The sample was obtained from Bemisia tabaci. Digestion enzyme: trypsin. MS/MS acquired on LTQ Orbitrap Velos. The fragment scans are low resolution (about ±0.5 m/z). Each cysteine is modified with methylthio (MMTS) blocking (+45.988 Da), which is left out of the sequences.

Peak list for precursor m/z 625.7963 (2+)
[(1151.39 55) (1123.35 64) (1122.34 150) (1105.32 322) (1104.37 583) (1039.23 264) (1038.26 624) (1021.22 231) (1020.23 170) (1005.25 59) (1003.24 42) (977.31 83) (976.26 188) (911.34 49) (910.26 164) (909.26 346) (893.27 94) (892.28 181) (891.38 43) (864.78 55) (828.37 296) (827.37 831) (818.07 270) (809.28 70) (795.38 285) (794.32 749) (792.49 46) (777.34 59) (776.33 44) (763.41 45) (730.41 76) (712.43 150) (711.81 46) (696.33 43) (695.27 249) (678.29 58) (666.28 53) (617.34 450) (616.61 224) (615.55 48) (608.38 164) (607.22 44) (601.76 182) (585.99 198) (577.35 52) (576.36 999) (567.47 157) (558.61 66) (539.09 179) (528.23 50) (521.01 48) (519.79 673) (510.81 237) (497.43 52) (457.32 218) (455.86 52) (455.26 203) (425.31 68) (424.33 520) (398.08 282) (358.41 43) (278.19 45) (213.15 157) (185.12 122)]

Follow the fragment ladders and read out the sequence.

The precursor sits at m/z 625.7963 with charge 2+, so the neutral mass is 1249.578 Da.

We read the y series from the C-terminus, starting from water plus a proton (19.018):
y(n) 424.33: +405.31 = a stretch that the mass alone does not identify
y(n) 539.09: +114.76 = D
y(n) 695.27: +156.18 = R
y(n) 794.32: +99.05 = V
y(n) 909.26: +114.94 = D
y(n) 1038.26: +129.00 = E
y(n) 1151.39: +113.13 = L/I
The gap from the last y ion to the whole peptide (MH+) is 99.20, which corresponds to V

From the N-terminus, the b series, with one proton (1.007) as its origin:
b2 213.15: +212.14 = a mass that would fit D + P, or L/I + V
b4 457.32: +244.17 = a mass that would fit D + E, or F + P, or L/I + M, or M(+15.99) + P
b6 712.43: +255.11 = a mass that would fit R + V
b7 827.37: +114.94 = D
b8 976.26: +148.89 = C(+45.99)
b9 1104.37: +128.11 = K/Q
End of the b ladder to MH+ - H2O: 128.20 = K/Q

Assigned peptide VLEDVRDCQK, theoretical mass 1249.579 Da. The ladders do not distinguish L from I or K from Q.

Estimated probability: 0.99
Peak identities:
y9++: 576.36
b7: 827.37
y6: 794.32
y8++: 519.79
y8: 1038.26
b9: 1104.37
y3: 424.33
y7: 909.26
b9 isotope: 1105.32
b7 isotope: 828.37
y6 isotope: 795.38
y6++: 398.08
y8 isotope: 1039.23
y5: 695.27
y8-H2O++: 510.81
p-H2O++: 616.61
b4: 457.32
y7++: 455.26
b8: 976.26
y7-NH3: 892.28
y4: 539.09
y7 isotope: 910.26
b2: 213.15
b6: 712.43
a2: 185.12
y7-NH3 isotope: 893.27
b8 isotope: 977.31
b7-H2O: 809.28
y3 isotope: 425.31
y6-NH3: 777.34
y5-NH3: 678.29
y9: 1151.39
a5: 528.23
y6-H2O: 776.33
y7-H2O: 891.38
y5 isotope: 696.33